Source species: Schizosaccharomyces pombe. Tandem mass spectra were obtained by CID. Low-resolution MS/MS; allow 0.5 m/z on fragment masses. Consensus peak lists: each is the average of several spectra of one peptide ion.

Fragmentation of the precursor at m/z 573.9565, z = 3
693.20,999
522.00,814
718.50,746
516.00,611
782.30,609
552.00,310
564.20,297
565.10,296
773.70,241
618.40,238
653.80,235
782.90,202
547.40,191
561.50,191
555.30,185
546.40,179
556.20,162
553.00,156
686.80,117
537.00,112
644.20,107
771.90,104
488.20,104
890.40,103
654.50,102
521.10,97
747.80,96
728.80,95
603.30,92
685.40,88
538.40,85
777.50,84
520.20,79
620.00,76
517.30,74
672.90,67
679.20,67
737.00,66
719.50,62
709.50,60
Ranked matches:
1. GVQEAYDILKDPESR: 0.99
Explained intensity: 38%
Bond coverage: 7 of 14
From protein: DnaJ protein homolog xdj1 (xdj1, O94657)
Stretches of unproven order: G1-V2, D7-K10, P12-R15
Interpreted peaks: 522.00 -> y13^3 | 718.50 -> y12^2 | 782.30 -> y13^2 | 773.70 -> b14^2 or y13-H2O^2 | 618.40 -> y10^2 | 653.80 -> y11^2 | 537.00 -> y9^2 | 488.20 -> y4 | 603.30 -> y5 | 709.50 -> y12-H2O^2